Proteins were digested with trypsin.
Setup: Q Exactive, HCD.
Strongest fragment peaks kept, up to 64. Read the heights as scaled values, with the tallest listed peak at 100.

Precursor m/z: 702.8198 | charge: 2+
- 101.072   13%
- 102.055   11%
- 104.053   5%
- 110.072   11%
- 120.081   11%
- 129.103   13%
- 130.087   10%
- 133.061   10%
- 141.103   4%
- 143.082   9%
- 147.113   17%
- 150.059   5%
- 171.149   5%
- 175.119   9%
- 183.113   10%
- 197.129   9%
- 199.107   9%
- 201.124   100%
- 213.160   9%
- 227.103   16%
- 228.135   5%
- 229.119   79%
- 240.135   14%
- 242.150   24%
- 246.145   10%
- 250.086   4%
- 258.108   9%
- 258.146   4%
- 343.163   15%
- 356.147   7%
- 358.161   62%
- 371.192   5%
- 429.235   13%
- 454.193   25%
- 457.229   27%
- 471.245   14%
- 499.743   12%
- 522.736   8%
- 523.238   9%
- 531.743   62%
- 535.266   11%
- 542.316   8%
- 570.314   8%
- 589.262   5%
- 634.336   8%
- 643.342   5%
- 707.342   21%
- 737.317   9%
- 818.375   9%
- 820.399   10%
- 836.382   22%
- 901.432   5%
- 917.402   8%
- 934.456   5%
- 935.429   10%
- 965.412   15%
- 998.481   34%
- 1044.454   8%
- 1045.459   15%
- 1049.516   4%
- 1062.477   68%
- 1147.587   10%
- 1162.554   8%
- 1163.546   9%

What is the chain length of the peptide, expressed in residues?
The peptide is 12 residues long.

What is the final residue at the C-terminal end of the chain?
The residue is lysine (K).

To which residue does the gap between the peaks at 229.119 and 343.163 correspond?
The spacing comes out at 114.044. That corresponds to asparagine (N), residue mass 114.043.

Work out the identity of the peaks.
101.072 [imm Q]; 102.055 [imm E]; 104.053 [imm M]; 129.103 [y1-H2O]; 130.087 [y1-NH3]; 147.113 [y1]; 199.107 [internal-PE-CO]; 201.124 [a2]; 227.103 [internal-PE]; 228.135 [internal-LN]; 229.119 [b2]; 258.146 [y2-NH3]; 343.163 [b3]; 356.147 [internal-PEE]; 499.743 [y9-CH4SO++]; 522.736 [y9-H2O++]; 523.238 [y9-H2O++ iso1]; 531.743 [y9++]; 643.342 [y6-CH4SO]; 707.342 [y6]; 737.317 [b7-H2O]; 818.375 [y7-H2O]; 836.382 [y7]; 901.432 [y8-CH4SO]; 998.481 [y9-CH4SO]; 1045.459 [y9-NH3]; 1062.477 [y9]

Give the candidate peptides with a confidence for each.
  DLNPEEGEM[Oxidation]VQK, high, 99%